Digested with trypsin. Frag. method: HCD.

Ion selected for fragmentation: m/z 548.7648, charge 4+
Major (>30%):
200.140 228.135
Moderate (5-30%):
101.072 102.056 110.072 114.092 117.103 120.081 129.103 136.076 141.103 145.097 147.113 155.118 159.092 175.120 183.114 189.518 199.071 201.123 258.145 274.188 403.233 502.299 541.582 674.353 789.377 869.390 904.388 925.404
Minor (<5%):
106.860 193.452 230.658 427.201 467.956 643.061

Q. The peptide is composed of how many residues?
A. Residue count: 19.

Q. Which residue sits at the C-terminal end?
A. Arginine (R).

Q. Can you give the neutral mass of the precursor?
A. The expression (m/z − 1.00728) × 4 evaluates to 2191.030 Da.

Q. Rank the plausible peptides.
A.
1. NIVQSTEHLHEDN(+0.98)GDVEVR - 0.99

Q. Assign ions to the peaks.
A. {"Q immonium": 101.072, "E immonium": 102.056, "H immonium": 110.072, "y1+": 175.120, "a2+": 200.140, "b2+": 228.135, "y2+": 274.188, "y3+": 403.233, "y4+": 502.299, "y6+": 674.353, "y7+": 789.377, "y15++": 869.390}

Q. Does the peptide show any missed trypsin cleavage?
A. No site was missed.

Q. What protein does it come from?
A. ATPase family AAA domain-containing protein 2 (ATAD2, Q6PL18), residues 137 to 155.

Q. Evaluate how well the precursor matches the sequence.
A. A theoretical m/z of 548.7608 puts the error at +7.3 ppm.

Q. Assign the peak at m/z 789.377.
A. Peak at m/z 789.377, assigned y7+: the last 7 residues (NGDVEVR), charge 1+.